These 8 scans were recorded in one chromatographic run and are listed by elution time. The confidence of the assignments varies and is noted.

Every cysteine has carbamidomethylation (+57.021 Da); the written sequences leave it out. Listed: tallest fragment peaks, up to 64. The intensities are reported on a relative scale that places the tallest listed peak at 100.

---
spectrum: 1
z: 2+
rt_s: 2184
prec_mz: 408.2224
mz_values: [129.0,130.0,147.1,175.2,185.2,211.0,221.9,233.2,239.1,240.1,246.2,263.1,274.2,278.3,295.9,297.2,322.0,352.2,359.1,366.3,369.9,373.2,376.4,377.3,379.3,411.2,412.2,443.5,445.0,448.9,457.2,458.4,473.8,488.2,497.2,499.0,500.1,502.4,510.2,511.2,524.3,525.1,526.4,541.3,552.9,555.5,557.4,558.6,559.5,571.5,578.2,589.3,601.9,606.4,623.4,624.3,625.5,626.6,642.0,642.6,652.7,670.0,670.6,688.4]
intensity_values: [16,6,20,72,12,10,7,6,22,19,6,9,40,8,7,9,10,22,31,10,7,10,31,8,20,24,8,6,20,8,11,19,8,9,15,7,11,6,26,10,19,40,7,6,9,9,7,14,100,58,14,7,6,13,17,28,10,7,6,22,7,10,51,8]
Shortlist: {"QQAELAR": "75%", "KQDATPR": "10%"}
More than one sequence is compatible with the scan.
Marked peaks, assuming the first: y1 175.2 | b2-18 239.1 | y2 246.2 | y3 359.1 | b4 457.2 | y4 488.2 | y5-18 541.3 | y5 559.5 | b6-18 623.4 | b6-17 624.3

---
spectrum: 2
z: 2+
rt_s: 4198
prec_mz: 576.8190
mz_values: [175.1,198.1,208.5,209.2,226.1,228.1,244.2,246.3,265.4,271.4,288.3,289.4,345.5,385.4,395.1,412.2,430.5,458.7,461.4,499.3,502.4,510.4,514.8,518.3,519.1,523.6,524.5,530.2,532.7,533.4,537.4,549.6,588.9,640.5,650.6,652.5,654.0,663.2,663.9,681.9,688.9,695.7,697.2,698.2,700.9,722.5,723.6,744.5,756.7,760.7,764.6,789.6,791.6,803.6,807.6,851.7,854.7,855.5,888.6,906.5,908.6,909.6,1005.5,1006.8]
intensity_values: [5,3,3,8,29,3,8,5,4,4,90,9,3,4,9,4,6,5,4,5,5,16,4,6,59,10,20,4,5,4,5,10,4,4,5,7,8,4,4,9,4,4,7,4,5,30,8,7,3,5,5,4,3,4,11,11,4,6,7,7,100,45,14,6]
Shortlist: {"DKGEYTLVVK picked at isotope +1": "90%"}
Monoisotopic mass: 1150.6234 Da
Marked peaks: b2-18 226.1 | b2 244.2 | y2 246.3 | b5-18^2 288.3 | y3 345.5 | b4-18 412.2 | y9^2 519.1 | y6 722.5 | y6+i 723.6 | b7 807.6 | y7 851.7 | b8-18 888.6 | b8 906.5 | y8 908.6 | y8+i 909.6 | b9 1005.5

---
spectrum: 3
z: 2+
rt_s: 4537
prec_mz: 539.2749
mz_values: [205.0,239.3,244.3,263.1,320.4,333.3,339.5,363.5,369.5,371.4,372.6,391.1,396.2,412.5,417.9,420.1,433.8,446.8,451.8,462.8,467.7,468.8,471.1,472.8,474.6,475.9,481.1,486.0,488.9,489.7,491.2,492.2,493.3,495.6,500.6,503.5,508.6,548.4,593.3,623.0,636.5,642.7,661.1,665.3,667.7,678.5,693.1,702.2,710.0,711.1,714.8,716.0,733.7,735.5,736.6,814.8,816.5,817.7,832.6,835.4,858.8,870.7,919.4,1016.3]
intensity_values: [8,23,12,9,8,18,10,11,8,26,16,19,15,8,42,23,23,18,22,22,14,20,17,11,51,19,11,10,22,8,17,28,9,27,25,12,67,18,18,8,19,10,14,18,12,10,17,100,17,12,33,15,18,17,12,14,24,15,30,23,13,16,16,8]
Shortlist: unidentified

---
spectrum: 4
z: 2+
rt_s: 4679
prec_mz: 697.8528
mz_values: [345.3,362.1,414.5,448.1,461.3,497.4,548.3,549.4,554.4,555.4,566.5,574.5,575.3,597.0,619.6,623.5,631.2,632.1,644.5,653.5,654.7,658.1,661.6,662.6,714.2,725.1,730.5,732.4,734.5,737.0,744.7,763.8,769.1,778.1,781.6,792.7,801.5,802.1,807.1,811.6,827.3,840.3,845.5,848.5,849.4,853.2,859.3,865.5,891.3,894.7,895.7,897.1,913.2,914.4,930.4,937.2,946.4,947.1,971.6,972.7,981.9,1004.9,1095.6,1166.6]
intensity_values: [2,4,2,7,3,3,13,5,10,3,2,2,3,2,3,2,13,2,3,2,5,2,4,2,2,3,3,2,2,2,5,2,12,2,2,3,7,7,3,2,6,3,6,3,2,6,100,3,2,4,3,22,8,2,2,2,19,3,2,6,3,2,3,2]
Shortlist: no reliable match

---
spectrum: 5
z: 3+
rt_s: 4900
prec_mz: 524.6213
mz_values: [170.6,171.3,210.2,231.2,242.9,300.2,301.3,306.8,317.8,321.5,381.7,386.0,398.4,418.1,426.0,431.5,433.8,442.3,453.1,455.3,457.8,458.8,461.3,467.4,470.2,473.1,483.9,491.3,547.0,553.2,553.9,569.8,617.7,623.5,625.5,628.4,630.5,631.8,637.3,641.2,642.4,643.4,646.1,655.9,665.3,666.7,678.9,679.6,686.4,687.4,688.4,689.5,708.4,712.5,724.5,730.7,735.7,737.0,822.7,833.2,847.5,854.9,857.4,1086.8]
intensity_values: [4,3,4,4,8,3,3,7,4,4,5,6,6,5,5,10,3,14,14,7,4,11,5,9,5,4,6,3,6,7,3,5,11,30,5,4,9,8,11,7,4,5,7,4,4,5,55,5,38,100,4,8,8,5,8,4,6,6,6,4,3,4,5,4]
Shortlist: {"VVQCSDLGLEKVPK": "80%"}
Marked peaks: y7^2 386.0 | y8^2 442.3 | y12^3 458.8 | b4-17 470.2 | y11^2 623.5 | y12^2 687.4 | b6 689.5 | y13^2 737.0

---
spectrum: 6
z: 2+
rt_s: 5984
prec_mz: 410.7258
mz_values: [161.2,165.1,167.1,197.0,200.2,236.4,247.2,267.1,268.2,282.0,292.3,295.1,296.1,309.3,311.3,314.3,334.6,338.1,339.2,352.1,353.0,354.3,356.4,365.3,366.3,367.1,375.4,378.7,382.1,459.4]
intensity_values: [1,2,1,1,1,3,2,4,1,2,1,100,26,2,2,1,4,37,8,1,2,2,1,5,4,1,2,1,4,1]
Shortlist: unidentified

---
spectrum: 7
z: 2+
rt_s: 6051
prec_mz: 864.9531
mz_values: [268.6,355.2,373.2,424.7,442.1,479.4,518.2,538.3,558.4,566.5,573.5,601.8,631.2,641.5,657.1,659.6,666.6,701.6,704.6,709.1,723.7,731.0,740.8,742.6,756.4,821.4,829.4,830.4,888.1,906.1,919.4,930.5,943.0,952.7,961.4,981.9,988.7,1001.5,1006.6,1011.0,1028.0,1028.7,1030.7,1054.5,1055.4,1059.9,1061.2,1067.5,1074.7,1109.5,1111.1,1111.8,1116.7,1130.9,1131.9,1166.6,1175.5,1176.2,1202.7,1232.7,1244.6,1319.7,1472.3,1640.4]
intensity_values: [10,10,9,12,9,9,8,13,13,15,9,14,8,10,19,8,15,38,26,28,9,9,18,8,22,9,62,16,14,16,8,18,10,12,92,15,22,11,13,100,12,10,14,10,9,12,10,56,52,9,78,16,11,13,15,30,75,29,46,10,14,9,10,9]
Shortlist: unknown

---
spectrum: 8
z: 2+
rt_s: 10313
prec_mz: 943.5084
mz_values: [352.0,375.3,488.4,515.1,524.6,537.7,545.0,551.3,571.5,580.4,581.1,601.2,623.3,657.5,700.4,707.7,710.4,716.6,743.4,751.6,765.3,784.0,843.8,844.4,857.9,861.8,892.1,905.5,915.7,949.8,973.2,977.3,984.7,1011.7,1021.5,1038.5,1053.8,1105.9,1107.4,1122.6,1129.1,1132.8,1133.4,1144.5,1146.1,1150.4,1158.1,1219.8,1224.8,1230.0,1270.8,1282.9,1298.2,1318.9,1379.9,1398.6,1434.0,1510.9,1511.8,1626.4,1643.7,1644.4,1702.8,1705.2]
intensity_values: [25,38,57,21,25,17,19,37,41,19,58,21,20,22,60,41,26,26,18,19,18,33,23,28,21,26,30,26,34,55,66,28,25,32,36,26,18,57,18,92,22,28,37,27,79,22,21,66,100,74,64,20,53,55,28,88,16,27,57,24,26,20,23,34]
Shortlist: {"IEDLGESLEEALVLDLK": "60%"}
Marked peaks: y3 375.3 | y4 488.4 | b6 657.5 | y6 700.4 | y14^2 765.3 | y11 1230.0 | b13 1398.6 | y14-18 1510.9 | b14 1511.8 | y15 1643.7

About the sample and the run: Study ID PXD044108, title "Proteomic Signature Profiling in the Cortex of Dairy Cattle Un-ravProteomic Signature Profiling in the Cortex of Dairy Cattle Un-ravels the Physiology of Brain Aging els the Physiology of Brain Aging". The sample analysed here came from Bos taurus. Sample conditions: material: brain cortex; health: healthy; treatment: aged (16-24 years). Digestion was done with trypsin. The measurements used LTQ Orbitrap as the mass spectrometer and CID for fragmentation. Fragments were measured at unit resolution, so match them within 0.5 m/z.